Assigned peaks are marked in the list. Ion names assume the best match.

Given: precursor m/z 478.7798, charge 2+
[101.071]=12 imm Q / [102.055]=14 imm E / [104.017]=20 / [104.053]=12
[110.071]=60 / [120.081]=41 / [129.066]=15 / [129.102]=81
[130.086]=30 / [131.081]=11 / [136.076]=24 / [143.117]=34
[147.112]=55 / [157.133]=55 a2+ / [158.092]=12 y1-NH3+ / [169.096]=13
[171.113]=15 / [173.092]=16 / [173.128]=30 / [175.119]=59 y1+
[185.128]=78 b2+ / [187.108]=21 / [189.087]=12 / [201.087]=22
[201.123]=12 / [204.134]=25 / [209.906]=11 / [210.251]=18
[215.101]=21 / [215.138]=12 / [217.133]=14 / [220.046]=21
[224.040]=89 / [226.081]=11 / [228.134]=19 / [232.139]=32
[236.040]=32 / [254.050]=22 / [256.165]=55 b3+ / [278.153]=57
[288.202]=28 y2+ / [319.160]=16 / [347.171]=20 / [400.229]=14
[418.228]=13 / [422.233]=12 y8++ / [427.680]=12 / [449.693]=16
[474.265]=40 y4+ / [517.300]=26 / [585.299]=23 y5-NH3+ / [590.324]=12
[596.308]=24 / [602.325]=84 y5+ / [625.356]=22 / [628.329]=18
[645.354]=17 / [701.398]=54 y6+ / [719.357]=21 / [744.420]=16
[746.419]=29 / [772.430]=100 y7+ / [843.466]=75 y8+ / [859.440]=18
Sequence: LAAVQGELR
Confidence: low, 50%
Close rivals: IAAVQGELR - low, 50%

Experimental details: Proteins were proteolysed with trypsin. Acquired on Q Exactive HF.